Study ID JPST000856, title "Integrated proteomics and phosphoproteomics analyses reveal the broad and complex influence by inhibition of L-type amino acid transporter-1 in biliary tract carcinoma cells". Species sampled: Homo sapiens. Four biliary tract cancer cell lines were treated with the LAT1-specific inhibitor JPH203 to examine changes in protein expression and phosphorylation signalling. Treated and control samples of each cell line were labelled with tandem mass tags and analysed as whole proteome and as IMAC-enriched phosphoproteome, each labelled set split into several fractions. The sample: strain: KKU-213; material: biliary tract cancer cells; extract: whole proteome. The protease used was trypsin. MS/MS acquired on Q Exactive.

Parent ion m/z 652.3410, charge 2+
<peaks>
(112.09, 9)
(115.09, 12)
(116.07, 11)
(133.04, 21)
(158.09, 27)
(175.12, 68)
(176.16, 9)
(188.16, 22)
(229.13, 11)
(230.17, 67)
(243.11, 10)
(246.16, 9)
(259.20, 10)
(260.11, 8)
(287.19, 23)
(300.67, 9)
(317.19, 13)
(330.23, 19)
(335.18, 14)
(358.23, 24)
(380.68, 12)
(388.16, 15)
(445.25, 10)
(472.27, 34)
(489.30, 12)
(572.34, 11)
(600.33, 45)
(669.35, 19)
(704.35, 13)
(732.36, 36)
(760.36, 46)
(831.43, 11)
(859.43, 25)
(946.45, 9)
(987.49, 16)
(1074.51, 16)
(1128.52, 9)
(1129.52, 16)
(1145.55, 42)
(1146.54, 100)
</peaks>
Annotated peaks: 175.12 (y1), 246.16 (y2), 317.19 (y3), 445.25 (y4), 704.35 (y6), 946.45 (y8), 287.19 (b1), 358.23 (b2), 472.27 (b3), 600.33 (b4), 760.36 (b5), 859.43 (b6), 987.49 (b7), 158.09 (y1-NH3), 229.13 (y2-NH3), 259.20 (a1), 330.23 (a2), 572.34 (a4), 732.36 (a5), 831.43 (a6), 243.11 (int(NQ)), 260.11 (int(C[Carbamidomethyl]V)), 388.16 (int(QC[Carbamidomethyl]V)), 112.09 (Imm-R-NH3), 133.04 (Imm-C(cam)), 230.17 (whole tag)
Suggested sequence: [TMT6plex]-GANQC[Carbamidomethyl]VQAAR
P(correct): 0.99
Formula: C49[13C]4H91N18[15N]O17S; Calculated monoisotopic mass: 1302.6666 Da; Precursor mass error: +0.7 ppm; Matched intensity: 66%; Backbone bonds with an ion: 9 of 9; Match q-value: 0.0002; Source protein: Ribokinase (RBKS, Q9H477); Protein positions: 55-64; Stretches of unproven order: none